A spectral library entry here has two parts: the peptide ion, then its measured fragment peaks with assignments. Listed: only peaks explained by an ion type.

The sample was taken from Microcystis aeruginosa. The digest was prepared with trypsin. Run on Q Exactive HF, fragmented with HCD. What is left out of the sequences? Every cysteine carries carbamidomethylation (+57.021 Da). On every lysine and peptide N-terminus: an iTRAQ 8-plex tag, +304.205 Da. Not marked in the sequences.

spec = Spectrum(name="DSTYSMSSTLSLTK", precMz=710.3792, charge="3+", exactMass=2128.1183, ms2=[(451.314,100,"y1+"),(552.363,62,"y2+"),(420.236,51,"b1+"),(305.209,47,"intact tag"),(136.076,47,"imm(Y)"),(104.053,43,"imm(M)"),(752.478,31,"y4+"),(840.399,21,"b5-H2O+"),(665.445,20,"y3+"),(858.409,19,"b5+"),(771.377,15,"b4+")])
How sure: secure

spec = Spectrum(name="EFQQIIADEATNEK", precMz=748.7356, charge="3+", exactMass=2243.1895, ms2=[(451.315,100,"y1+"),(837.437,92,"b4+"),(434.251,54,"b1+"),(305.208,42,"intact tag"),(950.524,42,"b5+"),(709.377,35,"b3+"),(101.071,28,"imm(Q)"),(581.317,26,"b2+"),(580.358,18,"y2+"),(102.055,17,"imm(E)"),(795.449,16,"y4+"),(694.394,14,"y3+"),(1063.597,14,"b6+"),(562.347,13,"y2-H2O+"),(809.440,11,"a4+"),(866.488,11,"y5+"),(316.113,10,"int(ADE)")])
How sure: secure